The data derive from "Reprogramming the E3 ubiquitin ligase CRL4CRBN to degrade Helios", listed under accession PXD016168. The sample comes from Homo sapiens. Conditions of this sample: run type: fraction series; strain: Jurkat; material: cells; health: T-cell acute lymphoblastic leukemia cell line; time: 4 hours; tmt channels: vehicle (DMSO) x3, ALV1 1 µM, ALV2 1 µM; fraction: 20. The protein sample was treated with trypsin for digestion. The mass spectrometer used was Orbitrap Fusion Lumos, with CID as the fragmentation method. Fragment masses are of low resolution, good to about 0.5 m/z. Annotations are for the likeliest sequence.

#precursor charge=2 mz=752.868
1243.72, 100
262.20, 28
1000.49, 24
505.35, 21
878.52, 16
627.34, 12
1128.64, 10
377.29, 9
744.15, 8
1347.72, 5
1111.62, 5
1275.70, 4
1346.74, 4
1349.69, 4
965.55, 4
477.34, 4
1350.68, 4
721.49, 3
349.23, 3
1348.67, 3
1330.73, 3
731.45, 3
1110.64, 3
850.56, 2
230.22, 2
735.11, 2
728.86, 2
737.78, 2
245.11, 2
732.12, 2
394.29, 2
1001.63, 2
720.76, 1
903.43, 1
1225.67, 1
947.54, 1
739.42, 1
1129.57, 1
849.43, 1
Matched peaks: 262.20: y2 | 627.34: y5 | 1000.49: y8 | 505.35: b2 | 878.52: b5 | 965.55: b6 | 1243.72: b8 | 1330.73: b9 | 731.45: b4-H2O | 947.54: b6-H2O | 1225.67: b8-H2O | 349.23: a1 | 477.34: a2 | 721.49: a4 | 850.56: a5 | 377.29: b1 or y3 | 1128.64: b7 or y9 | 744.15: prec-H2O++ | 1001.63: y8 isotope
Peptide candidates:
- [+229.1629]-FQPFESYDSR (secure, 99%)
Modified residues: a TMT 6/10/11-plex tag on the N-terminus; Share of listed intensity explained: 84%; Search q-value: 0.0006; Neutral mass: 1503.721 Da